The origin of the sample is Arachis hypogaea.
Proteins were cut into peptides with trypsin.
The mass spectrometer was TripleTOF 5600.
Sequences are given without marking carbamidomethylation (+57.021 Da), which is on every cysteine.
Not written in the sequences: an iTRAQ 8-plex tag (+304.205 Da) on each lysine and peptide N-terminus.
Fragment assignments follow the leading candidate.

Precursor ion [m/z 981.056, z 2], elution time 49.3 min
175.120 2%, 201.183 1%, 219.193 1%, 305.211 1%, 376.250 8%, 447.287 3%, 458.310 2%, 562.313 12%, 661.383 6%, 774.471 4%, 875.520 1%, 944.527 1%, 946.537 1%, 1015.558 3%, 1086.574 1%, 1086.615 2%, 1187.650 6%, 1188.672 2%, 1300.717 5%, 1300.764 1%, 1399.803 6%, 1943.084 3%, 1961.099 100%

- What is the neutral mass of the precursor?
  1960.097 Da, the result of (m/z minus 1.00728) times 2.

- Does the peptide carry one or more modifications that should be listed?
  No, nothing to report.

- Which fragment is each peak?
  y1 175.120 | whole tag 305.211 | b1 376.250 | b2 447.287 | y4 458.310 | b3 562.313 | b4 661.383 | b5 774.471 | b6 875.520 | y9 944.527 | b7 946.537 | y10 1015.558 | y11 1086.574 | y12 1187.650 | y13 1300.717 | y14 1399.803 | precursor 1961.099

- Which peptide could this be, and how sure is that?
  1. AADVITAANTAAEVALR (confidence 0.99)

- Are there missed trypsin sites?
  Missed cleavages: none.

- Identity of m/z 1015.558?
  The ion observed at m/z 1015.558 is y10. It represents the last 10 residues (ANTAAEVALR), charge 1+.